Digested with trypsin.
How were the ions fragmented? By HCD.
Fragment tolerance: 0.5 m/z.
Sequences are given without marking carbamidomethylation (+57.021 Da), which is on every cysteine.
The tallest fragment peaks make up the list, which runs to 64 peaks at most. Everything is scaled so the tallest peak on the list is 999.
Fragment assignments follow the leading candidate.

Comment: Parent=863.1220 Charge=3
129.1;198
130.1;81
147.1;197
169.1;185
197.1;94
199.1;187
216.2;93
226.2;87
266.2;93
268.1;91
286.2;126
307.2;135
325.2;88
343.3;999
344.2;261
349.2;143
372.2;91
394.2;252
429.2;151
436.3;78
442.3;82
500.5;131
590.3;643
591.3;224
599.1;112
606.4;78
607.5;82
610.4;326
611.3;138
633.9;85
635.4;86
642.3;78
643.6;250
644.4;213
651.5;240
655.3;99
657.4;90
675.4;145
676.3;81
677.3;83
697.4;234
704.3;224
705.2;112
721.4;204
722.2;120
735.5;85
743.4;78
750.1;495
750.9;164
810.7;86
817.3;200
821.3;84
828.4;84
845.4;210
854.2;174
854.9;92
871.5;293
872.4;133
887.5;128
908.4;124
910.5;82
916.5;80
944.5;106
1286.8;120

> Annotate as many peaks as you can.
  147.1 y1
  343.3 y3
  442.3 y4
  610.4 y6
  697.4 y7
  349.2 y7++
  887.5 y8
  1286.8 y12
  908.4 y17++
  226.2 b2
  394.2 b4
  675.4 b7
  871.5 b9
  436.3 b9++
  500.5 b10++
  651.5 b13++
  743.4 b15++
  129.1 y1-H2O
  325.2 y3-H2O
  657.4 b7-H2O
  599.1 b12-H2O++
  642.3 b13-H2O++
  611.3 y6 13C
  676.3 b7 13C
  872.4 b9 13C

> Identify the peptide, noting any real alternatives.
KPPAPPSPVQSQSPSTNW(kyn)SPAVPVK
Assignment confidence: highly likely, 90%

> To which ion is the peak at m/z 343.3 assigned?
m/z 343.3 represents y3, namely the last 3 residues (PVK), charge 1+.

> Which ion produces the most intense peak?
At m/z 343.3: y3, corresponding to the last 3 residues (PVK), charge 1+.

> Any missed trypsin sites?
Missed sites: 0.

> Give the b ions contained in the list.
b2, b4, b7, b9, b10, b13 and b15.